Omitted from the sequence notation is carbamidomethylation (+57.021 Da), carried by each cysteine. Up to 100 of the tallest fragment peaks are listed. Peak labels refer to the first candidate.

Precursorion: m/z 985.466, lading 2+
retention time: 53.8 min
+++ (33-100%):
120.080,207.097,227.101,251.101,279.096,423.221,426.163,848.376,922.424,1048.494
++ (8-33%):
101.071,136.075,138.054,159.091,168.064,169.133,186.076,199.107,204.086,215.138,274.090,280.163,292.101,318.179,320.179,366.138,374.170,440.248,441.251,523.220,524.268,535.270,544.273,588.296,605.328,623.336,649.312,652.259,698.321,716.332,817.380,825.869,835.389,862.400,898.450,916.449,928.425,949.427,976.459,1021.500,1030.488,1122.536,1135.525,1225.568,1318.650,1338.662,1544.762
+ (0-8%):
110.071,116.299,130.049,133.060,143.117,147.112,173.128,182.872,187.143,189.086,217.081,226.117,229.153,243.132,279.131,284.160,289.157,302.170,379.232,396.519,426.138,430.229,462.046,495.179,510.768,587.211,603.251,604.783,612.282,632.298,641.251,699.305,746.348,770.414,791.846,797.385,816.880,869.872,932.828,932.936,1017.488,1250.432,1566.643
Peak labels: {"y2+": 207.097, "y3+": 320.179, "y6+": 535.270, "y7+": 649.312, "y8+": 835.389, "y9+": 922.424, "y10+": 1021.500, "y11+": 1122.536, "y13+": 1318.650, "y15+": 1544.762, "b2+": 279.096, "b3+": 426.163, "b4+": 523.220, "b5+": 652.259, "b7+": 848.376, "b8+": 949.427, "b9+": 1048.494, "b10+": 1135.525, "y2-H2O+": 189.086, "y3-H2O+": 302.170, "y5-H2O+": 430.229, "y8-H2O+": 817.380, "b9-H2O+": 1030.488, "a2+": 251.101, "precursor-H2O++": 976.459, "LT-CO internal": 187.143, "PE-CO internal": 199.107, "LT internal": 215.138, "PE internal": 227.101, "FPE internal": 374.170, "PEPV internal": 423.221, "PEPVT internal": 524.268, "PEPVTV internal": 623.336, "immonium F": 120.080, "immonium Y": 136.075, "immonium W": 159.091}
Possible identities:
- DYFPEPVTVSWNSGALTS: secure, 99%
Modifications: none
Chemical formula: C90H128N20O30
Calculated mass: 1968.9105 Da
Neutral mass: 1968.917 Da
Residues whose order the peaks leave open: D1-Y2, P6-V7, S13-A15, T17-S18

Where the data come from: Material from Homo sapiens was analysed. Experimental condition: material: urine. The peptide ions were fragmented by HCD.